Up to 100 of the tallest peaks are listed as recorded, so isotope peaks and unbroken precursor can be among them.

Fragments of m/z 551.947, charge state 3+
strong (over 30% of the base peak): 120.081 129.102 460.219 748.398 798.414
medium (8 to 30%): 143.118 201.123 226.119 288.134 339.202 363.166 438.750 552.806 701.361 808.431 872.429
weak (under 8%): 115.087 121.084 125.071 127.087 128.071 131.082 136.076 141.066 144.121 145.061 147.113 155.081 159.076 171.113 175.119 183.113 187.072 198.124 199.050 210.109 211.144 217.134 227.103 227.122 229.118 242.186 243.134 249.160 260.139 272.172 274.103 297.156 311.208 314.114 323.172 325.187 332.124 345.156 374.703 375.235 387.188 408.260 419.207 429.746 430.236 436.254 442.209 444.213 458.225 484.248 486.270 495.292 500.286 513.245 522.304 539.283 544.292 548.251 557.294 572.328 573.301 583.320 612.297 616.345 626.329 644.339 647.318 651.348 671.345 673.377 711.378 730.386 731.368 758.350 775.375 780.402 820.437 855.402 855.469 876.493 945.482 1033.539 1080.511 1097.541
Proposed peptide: AVSGELPQPQVEM[Oxidation]PR
Estimated confidence: strong
Theoretical neutral mass: 1652.8192 Da; Bonds covered: 10 of 14; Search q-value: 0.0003; Source protein: YNCE-like beta-propeller domain-containing protein (NCAV_0415, A0A2K5APS5); Position in protein: 154-168; Protein's organism: Candidatus Nitrosocaldus; Precursor neutral mass: 1652.819 Da; Residues whose order the peaks leave open: A1-V2, S3-E5, P7-Q8
Peaks accounted for:
175.12 → y(1)
272.17 → y(2)
419.21 → y(3)
210.11 → y(3)^2
548.25 → y(4)
647.32 → y(5)
775.38 → y(6)
872.43 → y(7)
1097.54 → y(9)
171.11 → b(2)
444.21 → b(5)
557.29 → b(6)
484.25 → y(4)-CH4SO
583.32 → y(5)-CH4SO
711.38 → y(6)-CH4SO
758.35 → y(6)-NH3
808.43 → y(7)-CH4SO
855.40 → y(7)-NH3
1033.54 → y(9)-CH4SO
1080.51 → y(9)-NH3
297.16 → b(4)-H2O
539.28 → b(6)-H2O
143.12 → a(2)
144.12 → a(2) 13C

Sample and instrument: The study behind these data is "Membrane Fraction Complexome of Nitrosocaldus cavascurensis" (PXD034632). In terms of species, the sample is from Candidatus Nitrosocaldus cavascurensis. Sample conditions: material: cell membrane fraction; medium: freshwater medium with 1 mM ammonium chloride and 1 mM pyruvate; setting: bioreactor batch culture at 68 °C, pH 7.0; extract: n-dodecyl-beta-D-maltoside solubilized membrane proteins, blue-native PAGE gel bands. Proteins were digested with trypsin. For these measurements the instrument was Q Exactive HF. Note that fragments of known charge are reported as if singly charged.